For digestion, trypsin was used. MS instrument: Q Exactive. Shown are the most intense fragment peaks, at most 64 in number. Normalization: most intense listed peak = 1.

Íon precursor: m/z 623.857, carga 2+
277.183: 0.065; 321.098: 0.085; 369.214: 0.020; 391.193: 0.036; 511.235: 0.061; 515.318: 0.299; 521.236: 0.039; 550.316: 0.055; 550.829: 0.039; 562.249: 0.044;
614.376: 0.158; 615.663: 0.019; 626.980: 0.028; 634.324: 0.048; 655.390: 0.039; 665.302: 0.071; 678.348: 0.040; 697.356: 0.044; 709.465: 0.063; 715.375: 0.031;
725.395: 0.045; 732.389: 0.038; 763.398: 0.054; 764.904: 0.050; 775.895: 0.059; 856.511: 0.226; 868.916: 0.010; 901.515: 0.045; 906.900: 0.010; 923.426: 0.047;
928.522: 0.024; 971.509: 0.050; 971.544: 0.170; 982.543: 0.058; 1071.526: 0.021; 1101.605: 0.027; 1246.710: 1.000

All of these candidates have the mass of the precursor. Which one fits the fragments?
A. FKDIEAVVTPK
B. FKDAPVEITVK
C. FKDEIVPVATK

C fits best. A count of matched b and y ions gives 5 for A, 4 for B and 8 for C.

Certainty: very high
Assignments: {"515.318": "y5+", "614.376": "y6+", "856.511": "y8+", "971.544": "y9+", "550.316": "y10++", "391.193": "b3+", "732.389": "b6+", "928.522": "b8+", "709.465": "y7-H2O+", "715.375": "b6-NH3+", "982.543": "b9-NH3+", "369.214": "PVAT internal"}